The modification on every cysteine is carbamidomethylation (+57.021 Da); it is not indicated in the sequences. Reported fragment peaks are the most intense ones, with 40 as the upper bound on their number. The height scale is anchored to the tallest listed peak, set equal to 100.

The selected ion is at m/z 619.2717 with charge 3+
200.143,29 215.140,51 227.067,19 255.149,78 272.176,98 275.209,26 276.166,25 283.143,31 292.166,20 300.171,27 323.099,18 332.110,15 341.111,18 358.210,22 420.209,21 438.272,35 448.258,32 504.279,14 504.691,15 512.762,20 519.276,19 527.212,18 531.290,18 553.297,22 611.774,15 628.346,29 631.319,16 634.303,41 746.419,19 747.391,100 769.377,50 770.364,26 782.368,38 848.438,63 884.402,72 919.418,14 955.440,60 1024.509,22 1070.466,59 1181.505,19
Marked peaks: 272.176 (a2) | 275.209 (y2) | 300.171 (b2) | 332.110 (int(DSE)) | 438.272 (y3) | 553.297 (y4) | 769.377 (y6) | 884.402 (y7) | 955.440 (y8) | 1070.466 (y9) | 1181.505 (y10-NH3)
Proposed sequence: WLEDNQDADSEDYKK
Assignment confidence: firm, 99%
Modified residues: none | Elemental formula: C79H114N20O32 | Calculated monoisotopic mass: 1854.7908 Da | Explained intensity: 36% | Backbone bonds with an ion: 8 of 14 | Source protein: Endoplasmic reticulum chaperone BiP (LOC113523104, A0A6J1X9D6) | Location: 606-620 | Order not shown by the fragments: W1-L2, E3-Q6, S10-E11

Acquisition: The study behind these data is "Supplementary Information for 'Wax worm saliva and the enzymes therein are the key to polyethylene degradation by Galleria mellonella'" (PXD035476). Sample origin: Galleria mellonella. The sample: material: saliva; time: larva; medium: beeswax. Peptides were produced with trypsin as the protease. Data acquired on Q Exactive HF.